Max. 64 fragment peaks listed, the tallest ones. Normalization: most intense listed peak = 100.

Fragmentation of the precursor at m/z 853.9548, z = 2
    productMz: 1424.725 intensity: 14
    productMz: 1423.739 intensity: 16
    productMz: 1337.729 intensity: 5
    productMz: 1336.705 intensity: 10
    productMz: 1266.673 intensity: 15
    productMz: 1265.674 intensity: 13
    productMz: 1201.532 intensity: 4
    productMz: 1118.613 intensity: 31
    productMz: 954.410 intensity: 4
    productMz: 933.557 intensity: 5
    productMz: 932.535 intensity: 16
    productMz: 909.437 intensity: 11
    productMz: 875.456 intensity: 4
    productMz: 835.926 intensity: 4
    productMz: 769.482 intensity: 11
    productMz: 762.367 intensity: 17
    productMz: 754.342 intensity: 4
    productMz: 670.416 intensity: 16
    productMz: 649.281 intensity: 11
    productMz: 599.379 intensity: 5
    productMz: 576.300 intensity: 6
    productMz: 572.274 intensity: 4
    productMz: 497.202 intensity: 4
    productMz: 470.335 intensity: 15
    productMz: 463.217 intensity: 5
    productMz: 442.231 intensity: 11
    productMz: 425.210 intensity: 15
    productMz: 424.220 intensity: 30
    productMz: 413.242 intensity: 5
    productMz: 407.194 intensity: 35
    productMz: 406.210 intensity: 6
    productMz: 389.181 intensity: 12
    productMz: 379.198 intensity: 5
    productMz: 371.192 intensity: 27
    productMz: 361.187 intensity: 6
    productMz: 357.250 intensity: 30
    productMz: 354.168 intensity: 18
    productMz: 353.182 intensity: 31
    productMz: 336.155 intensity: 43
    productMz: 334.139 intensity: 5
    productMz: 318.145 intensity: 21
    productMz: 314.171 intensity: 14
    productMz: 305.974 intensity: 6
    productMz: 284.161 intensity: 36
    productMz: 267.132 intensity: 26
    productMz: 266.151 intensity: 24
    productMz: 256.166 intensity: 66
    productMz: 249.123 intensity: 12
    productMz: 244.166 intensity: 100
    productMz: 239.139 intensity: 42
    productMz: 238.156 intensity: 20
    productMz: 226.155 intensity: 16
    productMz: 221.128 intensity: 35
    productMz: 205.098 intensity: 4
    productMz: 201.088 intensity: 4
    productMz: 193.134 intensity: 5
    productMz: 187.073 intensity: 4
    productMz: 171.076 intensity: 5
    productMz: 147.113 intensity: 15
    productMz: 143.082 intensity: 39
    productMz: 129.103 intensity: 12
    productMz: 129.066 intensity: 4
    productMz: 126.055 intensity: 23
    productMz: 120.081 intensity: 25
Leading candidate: (ac)-QLSAFGEYVAEILPK - moderate, 75%
Neutral mass: 1705.895 Da
Fragment matches:
244.166,y2
256.166,a2
143.082,a1
284.161,b2
353.182,b3-H2O
1118.613,y10
357.250,y3
424.220,b4-H2O
371.192,b3
267.132,b2-NH3
120.081,Imm-F
266.151,b2-H2O
354.168,b3-NH3
932.535,y8
670.416,y6
226.155,y2-H2O
1423.739,y13
470.335,y4
1266.673,y11 iso1
147.113,y1
425.210,b4-NH3
314.171,int. AEI
1265.674,y11
129.103,y1-H2O
442.231,b4
769.482,y7
1336.705,y12
463.217,int. EYVA
413.242,int. VAEI
171.076,b1
334.139,int. FGE
599.379,y5
497.202,int. FGEY
572.274,b5-NH3
201.088,int. AE
205.098,int. FG
187.073,int. GE

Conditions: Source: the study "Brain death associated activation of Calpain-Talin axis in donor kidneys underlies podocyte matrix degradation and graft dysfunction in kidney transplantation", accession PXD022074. Source organism: Homo sapiens. Sample details: run type: fraction series; material: kidney cortex biopsy, pooled; fraction: gel slice 19. The digest was prepared with trypsin. The measurements were made on Q Exactive HF.